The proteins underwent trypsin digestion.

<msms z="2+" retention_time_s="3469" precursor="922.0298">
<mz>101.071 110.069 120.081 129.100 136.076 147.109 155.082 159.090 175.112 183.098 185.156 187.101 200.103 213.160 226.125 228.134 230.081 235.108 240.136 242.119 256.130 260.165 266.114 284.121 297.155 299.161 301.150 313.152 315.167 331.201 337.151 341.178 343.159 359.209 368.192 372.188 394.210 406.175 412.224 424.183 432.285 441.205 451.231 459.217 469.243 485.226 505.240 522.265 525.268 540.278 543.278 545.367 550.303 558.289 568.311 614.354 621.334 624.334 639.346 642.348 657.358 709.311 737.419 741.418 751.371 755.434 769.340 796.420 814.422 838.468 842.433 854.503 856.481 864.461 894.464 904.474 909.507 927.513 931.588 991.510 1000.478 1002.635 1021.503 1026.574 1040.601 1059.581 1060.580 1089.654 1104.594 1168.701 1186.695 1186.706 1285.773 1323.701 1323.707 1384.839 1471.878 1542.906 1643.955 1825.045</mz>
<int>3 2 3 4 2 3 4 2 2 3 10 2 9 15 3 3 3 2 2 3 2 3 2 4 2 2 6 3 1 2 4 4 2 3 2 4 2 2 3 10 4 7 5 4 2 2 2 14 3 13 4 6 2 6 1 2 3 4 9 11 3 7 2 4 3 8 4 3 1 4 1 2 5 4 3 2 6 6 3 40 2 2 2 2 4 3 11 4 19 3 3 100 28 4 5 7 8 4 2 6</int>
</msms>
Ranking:
1) QATASVVPSASSLVITALK - very strong
Precursor mass error: -0.6 ppm
Share of listed intensity explained: 46%
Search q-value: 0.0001
Ion assignments: 101.071 [a1]; 200.103 [b2]; 213.160 [internal LV]; 256.130 [internal PSA]; 284.121 [b3-NH3]; 301.150 [b3]; 343.159 [internal PSAS]; 372.188 [b4]; 432.285 [y4]; 441.205 [b5-H2O]; 459.217 [b5]; 540.278 [b6-H2O]; 543.278 [internal PSASSL]; 545.367 [y5]; 558.289 [b6]; 639.346 [b7-H2O]; 657.358 [b7]; 894.464 [b10-H2O]; 931.588 [y9]; 1089.654 [y11]; 1168.701 [y12-H2O]; 1186.706 [y12]; 1285.773 [y13]; 1384.839 [y14]; 1471.878 [y15]; 1542.906 [y16]; 1643.955 [y17]